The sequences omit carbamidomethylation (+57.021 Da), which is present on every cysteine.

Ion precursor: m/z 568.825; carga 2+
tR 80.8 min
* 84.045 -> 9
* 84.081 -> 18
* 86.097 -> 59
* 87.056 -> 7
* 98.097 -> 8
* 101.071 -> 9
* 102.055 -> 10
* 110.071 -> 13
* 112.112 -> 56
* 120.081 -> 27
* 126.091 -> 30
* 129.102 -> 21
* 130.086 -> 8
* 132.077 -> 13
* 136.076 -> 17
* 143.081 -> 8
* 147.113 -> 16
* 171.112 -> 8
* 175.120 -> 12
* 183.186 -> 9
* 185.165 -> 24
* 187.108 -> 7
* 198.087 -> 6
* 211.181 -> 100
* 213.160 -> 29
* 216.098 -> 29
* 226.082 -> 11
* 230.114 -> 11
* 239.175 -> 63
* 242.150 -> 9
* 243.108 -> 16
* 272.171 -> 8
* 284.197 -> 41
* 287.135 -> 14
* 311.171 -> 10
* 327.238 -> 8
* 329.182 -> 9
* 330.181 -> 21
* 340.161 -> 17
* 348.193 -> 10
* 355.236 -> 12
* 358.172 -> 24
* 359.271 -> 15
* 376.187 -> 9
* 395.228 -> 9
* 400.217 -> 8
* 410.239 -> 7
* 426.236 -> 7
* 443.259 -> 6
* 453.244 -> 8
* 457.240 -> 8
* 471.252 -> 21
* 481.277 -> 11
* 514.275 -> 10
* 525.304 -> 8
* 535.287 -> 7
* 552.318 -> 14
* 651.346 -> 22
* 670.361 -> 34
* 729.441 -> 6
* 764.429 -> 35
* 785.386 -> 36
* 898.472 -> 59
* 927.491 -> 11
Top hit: [Delta:H(2)C(2)]-VLLDGVQNPR
Match confidence: 80%
Observed mass: 1135.635 Da
Ion assignments:
* 175.120 = y1 +R
* 272.171 = y2 +P
* 514.275 = y4 +QN
* 670.361 = y6 +GV
* 785.386 = y7 +D
* 898.472 = y8 +L
* 126.091 = b1 +[Delta:H(2)C(2)]-V
* 239.175 = b2 +L
* 98.097 = a1
* 211.181 = a2
* 340.161 = internal QNP
* 84.045 = immonium Q-NH3
* 86.097 = immonium L/I
* 87.056 = immonium N
* 101.071 = immonium Q

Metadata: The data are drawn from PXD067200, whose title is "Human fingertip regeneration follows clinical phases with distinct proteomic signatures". This one is from Homo sapiens. Recorded for this sample: material: wound fluid; clinical group: fingertip amputation wound; treatment: silicone finger cap. The peptides result from digestion with trypsin. Run on Q Exactive HF.